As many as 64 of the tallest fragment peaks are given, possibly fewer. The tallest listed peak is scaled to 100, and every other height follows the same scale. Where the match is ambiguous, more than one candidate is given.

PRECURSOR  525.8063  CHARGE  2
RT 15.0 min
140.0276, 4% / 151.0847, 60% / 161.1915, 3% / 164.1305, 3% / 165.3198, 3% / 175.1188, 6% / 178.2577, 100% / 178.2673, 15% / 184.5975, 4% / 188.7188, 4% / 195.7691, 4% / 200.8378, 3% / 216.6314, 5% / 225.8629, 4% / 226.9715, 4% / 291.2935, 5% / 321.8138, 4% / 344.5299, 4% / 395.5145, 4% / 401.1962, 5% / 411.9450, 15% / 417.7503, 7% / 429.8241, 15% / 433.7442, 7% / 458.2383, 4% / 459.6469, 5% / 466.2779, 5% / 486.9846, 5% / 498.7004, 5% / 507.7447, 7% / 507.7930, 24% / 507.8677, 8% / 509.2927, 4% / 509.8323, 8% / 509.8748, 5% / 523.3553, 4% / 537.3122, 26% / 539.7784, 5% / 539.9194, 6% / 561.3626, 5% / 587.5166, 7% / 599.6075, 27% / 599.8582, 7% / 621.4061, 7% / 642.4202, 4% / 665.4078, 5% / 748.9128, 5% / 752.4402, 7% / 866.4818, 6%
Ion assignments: y1+ 175.1188 | y7++ 433.7442 | y3+ 466.2779 | y4+ 537.3122 | y5+ 665.4078 | y6+ 752.4402 | y7+ 866.4818
Leading candidate: ALNSKAYKR - strong, 90%
Mods: none
Mass error: -0.1 ppm
Matched intensity: 13%
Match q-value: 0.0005
Protein match: SWI/SNF-related matrix-associated actin-dependent regulator of chromatin subfamily A member 2 (SMARCA2, P51531)
Protein positions: 409-417
Taxon: Homo sapiens

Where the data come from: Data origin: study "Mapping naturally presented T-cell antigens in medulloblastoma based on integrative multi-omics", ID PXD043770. Taxon: Homo sapiens. Conditions of this sample: material: brain tumor tissue; clinical group: medulloblastoma; extract: HLA class I immunoprecipitation (W6/32). Was there a digestion step? No, the peptides were measured without protease treatment. Mass spectrometer Orbitrap Fusion Lumos, fragmentation CID.